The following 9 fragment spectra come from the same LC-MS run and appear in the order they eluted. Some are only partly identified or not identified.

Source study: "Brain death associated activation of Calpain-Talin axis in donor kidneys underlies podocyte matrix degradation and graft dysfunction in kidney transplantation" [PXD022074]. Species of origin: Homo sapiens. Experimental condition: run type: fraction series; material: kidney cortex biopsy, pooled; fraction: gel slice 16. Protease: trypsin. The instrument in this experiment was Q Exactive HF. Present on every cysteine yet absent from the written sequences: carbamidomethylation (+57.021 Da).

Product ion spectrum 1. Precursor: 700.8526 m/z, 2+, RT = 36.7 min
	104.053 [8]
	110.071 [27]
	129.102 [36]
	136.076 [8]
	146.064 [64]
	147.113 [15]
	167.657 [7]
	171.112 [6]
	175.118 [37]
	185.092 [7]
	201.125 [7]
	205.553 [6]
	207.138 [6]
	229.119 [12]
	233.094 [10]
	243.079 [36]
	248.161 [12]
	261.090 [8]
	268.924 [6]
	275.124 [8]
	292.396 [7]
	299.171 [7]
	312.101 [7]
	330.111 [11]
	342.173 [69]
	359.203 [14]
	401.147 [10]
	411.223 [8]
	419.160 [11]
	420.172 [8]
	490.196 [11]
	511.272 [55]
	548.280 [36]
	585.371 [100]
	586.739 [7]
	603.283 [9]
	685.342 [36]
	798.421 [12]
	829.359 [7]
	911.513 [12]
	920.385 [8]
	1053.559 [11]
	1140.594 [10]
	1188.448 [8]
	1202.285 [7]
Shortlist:
- [+42.0106]-MSSAALIHHYTK, 0.80
Peaks accounted for:
ion	m/z
y(1)	147.113
y(2)	248.161
y(3)	411.223
y(4)	548.280
y(5)	685.342
y(6)	798.421
y(7)	911.513
b(2)	261.090
b(4)	419.160
b(5)	490.196
b(6)	603.283
y(1)-H2O	129.102
b(2)-H2O	243.079
b(3)-H2O	330.111
b(4)-H2O	401.147
a(1)	146.064
a(2)	233.094
internal HH	275.124
immonium M	104.053
immonium H	110.071
immonium Y	136.076

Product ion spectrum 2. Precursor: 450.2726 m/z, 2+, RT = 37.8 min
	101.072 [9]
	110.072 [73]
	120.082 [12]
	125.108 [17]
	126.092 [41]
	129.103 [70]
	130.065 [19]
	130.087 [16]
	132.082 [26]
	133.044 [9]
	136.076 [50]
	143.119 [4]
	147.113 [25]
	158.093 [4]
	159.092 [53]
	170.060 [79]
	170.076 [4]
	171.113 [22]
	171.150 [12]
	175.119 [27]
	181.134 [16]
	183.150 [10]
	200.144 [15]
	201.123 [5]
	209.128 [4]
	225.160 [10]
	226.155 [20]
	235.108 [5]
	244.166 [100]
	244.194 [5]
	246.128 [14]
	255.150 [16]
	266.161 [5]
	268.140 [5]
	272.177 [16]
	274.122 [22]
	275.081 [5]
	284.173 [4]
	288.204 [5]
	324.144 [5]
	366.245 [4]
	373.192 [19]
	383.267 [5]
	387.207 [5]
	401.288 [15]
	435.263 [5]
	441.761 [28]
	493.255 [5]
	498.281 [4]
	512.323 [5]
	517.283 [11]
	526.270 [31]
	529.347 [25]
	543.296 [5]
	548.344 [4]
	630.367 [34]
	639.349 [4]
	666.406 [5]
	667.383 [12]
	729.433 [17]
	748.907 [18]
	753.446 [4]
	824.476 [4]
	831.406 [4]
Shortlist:
- [+42.0106]-KVICIPK, 0.90
Calculated mass: 898.5310 Da | Precursor error: -0.4 ppm
Peaks accounted for:
ion	m/z
y(1)	147.113
y(2)	244.166
y(4)	517.283
y(5)	630.367
y(6)	729.433
b(1)	171.113
b(3)	383.267
b(4)	543.296
y(1)-H2O	129.103
y(1)-NH3	130.087
y(2)-H2O	226.155
b(4)-NH3	526.270
b(5)-NH3	639.349
a(1)	143.119
precursor-NH3²⁺	441.761
internal VIC	373.192
internal ICI	387.207
immonium C(cam)	133.044

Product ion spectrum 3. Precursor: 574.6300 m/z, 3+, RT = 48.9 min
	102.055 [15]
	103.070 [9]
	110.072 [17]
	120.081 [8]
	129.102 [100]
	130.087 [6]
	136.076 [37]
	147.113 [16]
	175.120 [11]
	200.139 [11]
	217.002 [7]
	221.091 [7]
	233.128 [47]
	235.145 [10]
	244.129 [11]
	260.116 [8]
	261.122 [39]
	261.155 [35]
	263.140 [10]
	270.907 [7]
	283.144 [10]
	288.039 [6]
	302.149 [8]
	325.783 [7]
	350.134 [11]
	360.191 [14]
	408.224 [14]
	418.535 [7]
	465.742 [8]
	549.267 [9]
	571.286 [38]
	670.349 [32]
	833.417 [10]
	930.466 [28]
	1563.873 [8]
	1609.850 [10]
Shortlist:
- AKYGELEPYVYFNK with an M+1 precursor, 0.99
Calculated mass: 1719.8508 Da
Peaks accounted for:
ion	m/z
y(1)	147.113
y(2)	261.155
y(3)	408.224
y(4)	571.286
y(5)	670.349
y(6)	833.417
y(7)	930.466
y(7)²⁺	465.742
b(2)	200.139
b(5)	549.267
y(1)-H2O	129.102
y(1)-NH3	130.087
y(2)-NH3	244.129
internal YG	221.091
internal PY-CO	233.128
internal YV-CO	235.145
internal PY	261.122
internal YV	263.140
internal YGE	350.134
internal PYV	360.191
immonium E	102.055
immonium F	120.081
immonium Y	136.076

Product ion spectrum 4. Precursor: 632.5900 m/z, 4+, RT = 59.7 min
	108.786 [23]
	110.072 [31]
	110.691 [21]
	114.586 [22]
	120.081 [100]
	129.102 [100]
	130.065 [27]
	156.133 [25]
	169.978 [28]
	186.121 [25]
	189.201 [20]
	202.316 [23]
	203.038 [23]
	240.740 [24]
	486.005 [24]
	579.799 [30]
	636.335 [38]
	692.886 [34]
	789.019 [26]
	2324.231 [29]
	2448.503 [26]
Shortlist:
- GKVLHEEHVELLMEEFAFLKK with an M+1 precursor, 0.60
Peaks accounted for:
ion	m/z
b(2)	186.121
b(10)²⁺	579.799
b(11)²⁺	636.335
b(12)²⁺	692.886
y(1)-H2O	129.102
y(19)-NH3	2324.231
immonium H	110.072
immonium F	120.081

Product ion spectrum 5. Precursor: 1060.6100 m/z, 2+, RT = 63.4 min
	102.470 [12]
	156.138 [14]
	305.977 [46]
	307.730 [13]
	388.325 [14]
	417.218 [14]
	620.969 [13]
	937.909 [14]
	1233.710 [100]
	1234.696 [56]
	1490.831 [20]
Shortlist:
- AIMTLVSGIPMGPPRLPLQK with an M+1 precursor, 0.60
Peaks accounted for:
ion	m/z
y(11)	1233.710
y(14)	1490.831
b(4)	417.218

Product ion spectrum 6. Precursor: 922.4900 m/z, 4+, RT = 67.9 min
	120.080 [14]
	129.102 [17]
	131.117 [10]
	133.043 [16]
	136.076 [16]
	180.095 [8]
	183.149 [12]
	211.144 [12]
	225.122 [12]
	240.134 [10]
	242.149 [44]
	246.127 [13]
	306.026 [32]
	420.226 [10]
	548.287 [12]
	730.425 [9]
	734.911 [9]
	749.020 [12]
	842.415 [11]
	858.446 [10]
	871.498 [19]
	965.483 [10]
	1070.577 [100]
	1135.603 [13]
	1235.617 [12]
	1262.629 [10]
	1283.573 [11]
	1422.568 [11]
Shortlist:
- IQEAYEKIVAAGCIPLTLGGDHTITYPILQAMAK with an M+1 precursor, 0.60
Peaks accounted for:
ion	m/z
y(4)	420.226
y(5)	548.287
y(8)	871.498
y(10)	1135.603
y(16)²⁺	858.446
y(20)²⁺	1070.577
b(2)	242.149
y(1)-H2O	129.102
y(13)-H2O²⁺	734.911
y(24)-NH3²⁺	1262.629
b(2)-NH3	225.122
internal IP-CO	183.149
internal IP	211.144
immonium C(cam)	133.043
immonium Y	136.076

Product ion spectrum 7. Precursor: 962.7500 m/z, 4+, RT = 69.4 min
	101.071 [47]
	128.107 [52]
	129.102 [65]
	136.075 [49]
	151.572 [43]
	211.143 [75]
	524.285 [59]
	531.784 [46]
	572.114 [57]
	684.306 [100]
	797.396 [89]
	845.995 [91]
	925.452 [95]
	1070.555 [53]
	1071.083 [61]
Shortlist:
- LKELQGSAAVEKIPLIPSTPEEMSEMLQLCSYVR with an M+1 precursor, 0.60
Peaks accounted for:
ion	m/z
y(4)	524.285
y(5)	684.306
y(6)	797.396
y(7)	925.452
b(16)²⁺	845.995
internal IP	211.143
immonium Q	101.071
immonium Y	136.075

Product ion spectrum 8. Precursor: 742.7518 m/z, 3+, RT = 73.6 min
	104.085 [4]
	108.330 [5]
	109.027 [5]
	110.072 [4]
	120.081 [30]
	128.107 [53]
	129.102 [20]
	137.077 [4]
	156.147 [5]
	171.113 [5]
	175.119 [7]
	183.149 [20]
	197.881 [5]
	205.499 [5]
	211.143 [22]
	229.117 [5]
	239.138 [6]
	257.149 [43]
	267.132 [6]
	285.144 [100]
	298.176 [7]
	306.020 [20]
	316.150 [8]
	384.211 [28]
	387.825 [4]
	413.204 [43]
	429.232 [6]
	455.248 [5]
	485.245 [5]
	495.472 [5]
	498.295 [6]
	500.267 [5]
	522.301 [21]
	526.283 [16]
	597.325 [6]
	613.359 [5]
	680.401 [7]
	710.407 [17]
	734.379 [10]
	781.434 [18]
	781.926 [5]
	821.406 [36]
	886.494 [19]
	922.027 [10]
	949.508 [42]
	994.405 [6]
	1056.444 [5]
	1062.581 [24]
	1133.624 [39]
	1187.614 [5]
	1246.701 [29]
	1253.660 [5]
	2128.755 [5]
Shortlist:
- [+42.0106]-LEVAPISDIIAIKSPDTFVR, 0.80
Peaks accounted for:
ion	m/z
y(1)	175.119
y(4)	522.301
y(6)	734.379
y(7)	821.406
y(8)	949.508
y(9)	1062.581
y(10)	1133.624
y(11)	1246.701
y(12)²⁺	680.401
y(14)²⁺	781.434
y(16)²⁺	886.494
y(17)²⁺	922.027
b(2)	285.144
b(3)	384.211
b(4)	455.248
b(2)-H2O	267.132
a(1)	128.107
a(2)	257.149
internal VA	171.113
internal PI-CO	183.149
internal PI	211.143
internal EV	229.117
internal PIS	298.176
internal ISD	316.150
internal PISD	413.204
internal ISDI	429.232
internal PISDI	526.283
immonium F	120.081

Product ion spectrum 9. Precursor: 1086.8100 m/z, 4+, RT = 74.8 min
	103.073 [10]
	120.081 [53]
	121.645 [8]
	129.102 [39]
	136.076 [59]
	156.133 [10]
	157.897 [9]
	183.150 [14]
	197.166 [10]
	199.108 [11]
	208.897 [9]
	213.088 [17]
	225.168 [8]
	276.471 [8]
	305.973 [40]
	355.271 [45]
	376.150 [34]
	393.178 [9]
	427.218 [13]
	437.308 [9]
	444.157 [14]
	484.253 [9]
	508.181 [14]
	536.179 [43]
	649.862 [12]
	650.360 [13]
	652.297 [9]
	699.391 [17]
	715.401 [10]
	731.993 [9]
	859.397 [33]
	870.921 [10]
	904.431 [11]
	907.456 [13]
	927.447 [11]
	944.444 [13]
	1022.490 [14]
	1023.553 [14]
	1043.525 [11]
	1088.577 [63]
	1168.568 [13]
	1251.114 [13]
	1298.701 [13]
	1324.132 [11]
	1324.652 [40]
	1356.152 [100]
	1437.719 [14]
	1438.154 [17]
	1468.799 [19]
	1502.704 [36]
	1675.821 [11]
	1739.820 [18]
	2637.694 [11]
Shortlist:
- KLLPTLDQNFQVAYPDYCPLLIMTDASLVDLNTRM[+15.9949]EK with an M+2 precursor, 0.90
Calculated mass: 4341.1735 Da
Peaks accounted for:
ion	m/z
y(7)	907.456
y(8)	1022.490
y(15)	1739.820
y(19)²⁺	1088.577
y(20)²⁺	1168.568
y(23)²⁺	1356.152
y(23)³⁺	904.431
b(3)	355.271
b(11)	1298.701
b(11)²⁺	649.862
b(12)²⁺	699.391
b(13)	1468.799
y(1)-H2O	129.102
y(15)-CH4SO	1675.821
internal PT	199.108
internal PD	213.088
internal YPD	376.150
internal PTLD	427.218
internal PLLI	437.308
internal CPLL	484.253
internal PDYC	536.179
immonium F	120.081
immonium Y	136.076
b(11)²⁺ isotope	650.360